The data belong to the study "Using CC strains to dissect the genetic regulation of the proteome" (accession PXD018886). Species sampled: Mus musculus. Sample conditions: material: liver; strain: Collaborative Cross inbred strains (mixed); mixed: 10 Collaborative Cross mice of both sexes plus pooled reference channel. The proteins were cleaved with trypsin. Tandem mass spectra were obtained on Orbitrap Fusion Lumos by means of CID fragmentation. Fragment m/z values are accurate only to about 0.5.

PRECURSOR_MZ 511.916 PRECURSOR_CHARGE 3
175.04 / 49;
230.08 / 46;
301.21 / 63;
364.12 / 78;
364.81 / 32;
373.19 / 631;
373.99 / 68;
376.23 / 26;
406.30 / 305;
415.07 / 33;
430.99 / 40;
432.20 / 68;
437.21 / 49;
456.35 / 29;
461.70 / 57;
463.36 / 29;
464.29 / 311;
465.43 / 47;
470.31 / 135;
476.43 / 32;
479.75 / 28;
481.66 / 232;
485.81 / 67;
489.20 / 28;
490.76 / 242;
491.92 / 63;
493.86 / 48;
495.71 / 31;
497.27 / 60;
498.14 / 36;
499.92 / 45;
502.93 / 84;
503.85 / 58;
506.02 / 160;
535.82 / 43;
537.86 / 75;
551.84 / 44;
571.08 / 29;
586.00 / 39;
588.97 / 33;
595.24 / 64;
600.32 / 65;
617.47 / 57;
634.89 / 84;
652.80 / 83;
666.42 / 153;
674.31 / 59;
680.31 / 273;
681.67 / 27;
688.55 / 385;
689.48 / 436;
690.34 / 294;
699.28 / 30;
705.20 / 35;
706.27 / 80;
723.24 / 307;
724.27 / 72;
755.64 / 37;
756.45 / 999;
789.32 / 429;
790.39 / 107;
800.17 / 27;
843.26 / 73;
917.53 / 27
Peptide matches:
#1 [TMT6plex]-AYPIDQYPC[Carbamidomethyl]R and a sodium ion in place of a proton (+21.982 Da), position not fixed by the fragments: weak
Fragment assignments: 175.04 -> y1 | 301.21 -> b1 | 406.30 -> b5^2 | 432.20 -> y3 | 464.29 -> b2 | 465.43 -> b2 13C | 470.31 -> b6^2 | 506.02 -> precursor-H2O^3 | 535.82 -> y8^2 | 595.24 -> y4 | 617.47 -> y9^2 | 674.31 -> b4 | 680.31 -> b9^2 | 706.27 -> y5-NH3 | 723.24 -> y5 | 724.27 -> y5 13C